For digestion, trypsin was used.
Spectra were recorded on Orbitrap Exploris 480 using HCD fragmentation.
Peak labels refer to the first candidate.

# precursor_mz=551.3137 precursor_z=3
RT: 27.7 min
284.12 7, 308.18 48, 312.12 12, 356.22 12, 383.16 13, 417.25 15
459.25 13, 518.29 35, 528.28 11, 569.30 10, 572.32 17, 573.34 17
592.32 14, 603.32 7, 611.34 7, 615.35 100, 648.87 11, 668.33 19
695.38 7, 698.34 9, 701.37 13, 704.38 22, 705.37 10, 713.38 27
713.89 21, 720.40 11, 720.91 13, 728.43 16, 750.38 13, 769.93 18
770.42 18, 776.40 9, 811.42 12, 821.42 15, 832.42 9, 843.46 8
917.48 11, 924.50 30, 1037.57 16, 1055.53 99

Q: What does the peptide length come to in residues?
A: Residue count: 14.

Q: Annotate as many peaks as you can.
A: 417.25 y3+ +LER, 518.29 y4+ +T, 615.35 y5+ +P, 308.18 y5++, 728.43 y6+ +L, 843.46 y7+ +D, 1055.53 y9+ +PD, 528.28 y9++, 592.32 y10++ +K, 648.87 y11++ +L, 713.38 y12++ +E, 769.93 y13++ +L, 356.22 b3+ +LLE, 924.50 b8+, 1037.57 b9+ +L, 704.38 y12-H2O++

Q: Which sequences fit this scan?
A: LLELKPDDLPTLER (confidence 0.99)
Apparently also in the isolation window: RTVYTEAMEIFHR (3+, m/z 551.61): 459.25 y3+, 701.37 y5+, 821.42 b7+, 832.42 y6+